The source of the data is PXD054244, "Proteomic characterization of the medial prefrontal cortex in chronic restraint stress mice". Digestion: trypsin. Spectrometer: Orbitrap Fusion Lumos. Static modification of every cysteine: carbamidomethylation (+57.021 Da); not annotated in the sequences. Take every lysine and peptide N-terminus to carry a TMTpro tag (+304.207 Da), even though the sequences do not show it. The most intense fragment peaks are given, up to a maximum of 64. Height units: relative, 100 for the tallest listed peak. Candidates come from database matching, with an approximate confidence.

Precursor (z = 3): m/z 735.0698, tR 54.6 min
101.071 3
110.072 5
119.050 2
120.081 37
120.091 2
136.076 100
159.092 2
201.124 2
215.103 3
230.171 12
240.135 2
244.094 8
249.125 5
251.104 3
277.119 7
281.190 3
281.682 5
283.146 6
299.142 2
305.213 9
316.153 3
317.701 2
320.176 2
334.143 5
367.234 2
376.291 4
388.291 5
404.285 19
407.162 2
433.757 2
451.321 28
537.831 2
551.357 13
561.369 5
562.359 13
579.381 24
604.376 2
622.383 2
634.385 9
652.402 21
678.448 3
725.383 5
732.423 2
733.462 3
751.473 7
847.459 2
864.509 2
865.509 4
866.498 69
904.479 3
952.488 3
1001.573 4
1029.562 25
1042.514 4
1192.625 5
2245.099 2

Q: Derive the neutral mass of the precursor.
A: 2202.188 Da, i.e. (m/z − 1.00728) × 3.

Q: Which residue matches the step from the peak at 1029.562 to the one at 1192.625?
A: Here the gap is 163.063, a match for tyrosine (Y) with its residue mass of 163.063.

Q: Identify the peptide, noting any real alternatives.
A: VFTVDYYFEGVQK (0.99)

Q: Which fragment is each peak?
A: 451.321 = y1; 579.381 = y2; 678.448 = y3; 864.509 = y5; 404.285 = b1; 551.357 = b2; 652.402 = b3; 751.473 = b4; 866.498 = b5; 1029.562 = b6; 1192.625 = b7; 561.369 = y2-H2O; 562.359 = y2-NH3; 281.682 = y2-NH3²⁺; 634.385 = b3-H2O; 733.462 = b4-H2O; 376.291 = a1; 1001.573 = a6; 201.124 = internal TV; 215.103 = internal VD; 249.125 = internal FT; 277.119 = internal FE; 316.153 = internal TVD; 334.143 = internal FEG; 101.071 = imm(Q); 120.081 = imm(F); 136.076 = imm(Y); 305.213 = tag ion

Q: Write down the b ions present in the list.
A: b1, b2, b3, b4, b5, b6 and b7.

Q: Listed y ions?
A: y1, y2, y3 and y5.

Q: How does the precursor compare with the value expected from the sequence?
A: Error in ppm: +0.8 (calculated m/z 735.0692).

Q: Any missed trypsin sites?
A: No site was missed.